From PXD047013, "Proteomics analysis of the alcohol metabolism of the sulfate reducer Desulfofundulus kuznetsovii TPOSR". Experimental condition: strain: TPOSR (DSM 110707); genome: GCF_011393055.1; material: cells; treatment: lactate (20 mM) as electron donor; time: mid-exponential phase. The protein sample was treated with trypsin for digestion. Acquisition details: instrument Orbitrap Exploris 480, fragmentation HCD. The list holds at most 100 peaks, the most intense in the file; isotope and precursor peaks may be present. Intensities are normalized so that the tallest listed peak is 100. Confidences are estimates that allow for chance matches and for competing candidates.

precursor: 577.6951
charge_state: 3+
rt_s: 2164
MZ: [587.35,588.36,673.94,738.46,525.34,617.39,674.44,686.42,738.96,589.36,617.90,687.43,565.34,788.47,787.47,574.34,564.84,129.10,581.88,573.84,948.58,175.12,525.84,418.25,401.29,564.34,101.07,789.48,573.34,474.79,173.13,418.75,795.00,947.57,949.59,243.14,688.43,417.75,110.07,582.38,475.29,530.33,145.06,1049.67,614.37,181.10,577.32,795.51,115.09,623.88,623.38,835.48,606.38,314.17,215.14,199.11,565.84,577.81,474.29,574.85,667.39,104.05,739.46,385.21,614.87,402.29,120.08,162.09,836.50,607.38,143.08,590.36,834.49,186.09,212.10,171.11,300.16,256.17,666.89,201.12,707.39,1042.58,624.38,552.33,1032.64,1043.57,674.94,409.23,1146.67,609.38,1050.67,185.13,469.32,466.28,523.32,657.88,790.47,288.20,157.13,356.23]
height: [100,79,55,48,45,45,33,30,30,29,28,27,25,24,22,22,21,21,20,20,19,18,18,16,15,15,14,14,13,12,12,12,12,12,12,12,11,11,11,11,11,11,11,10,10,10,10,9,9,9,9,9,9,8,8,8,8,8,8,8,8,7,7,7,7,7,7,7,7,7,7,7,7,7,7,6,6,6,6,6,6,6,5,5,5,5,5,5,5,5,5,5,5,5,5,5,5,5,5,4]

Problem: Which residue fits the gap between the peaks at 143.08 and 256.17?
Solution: Subtraction gives 113.09, which matches the residue mass of leucine or isoleucine (L/I) (113.08).

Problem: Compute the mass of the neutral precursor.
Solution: Neutral mass = 3 × (m/z − 1.00728) = 1730.063 Da.

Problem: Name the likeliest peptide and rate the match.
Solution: AALELALPVVVINRPR (prob. 99%)

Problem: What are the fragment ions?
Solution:
115.09 → a(2)
143.08 → b(2)
175.12 → y(1)
256.17 → b(3)
314.17 → internal ALE
385.21 → b(4)
525.34 → y(9)++
525.84 → y(9)++ isotope
530.33 → y(14)+++
581.88 → y(10)++
582.38 → y(10)++ isotope
617.39 → y(11)++
617.90 → y(11)++ isotope
673.94 → y(12)++
674.44 → y(12)++ isotope
674.94 → y(12)++ 2nd isotope
738.46 → y(13)++
738.96 → y(13)++ isotope
739.46 → y(13)++ 2nd isotope
795.00 → y(14)++
795.51 → y(14)++ isotope
1032.64 → y(9)-NH3
1049.67 → y(9)
1050.67 → y(9) isotope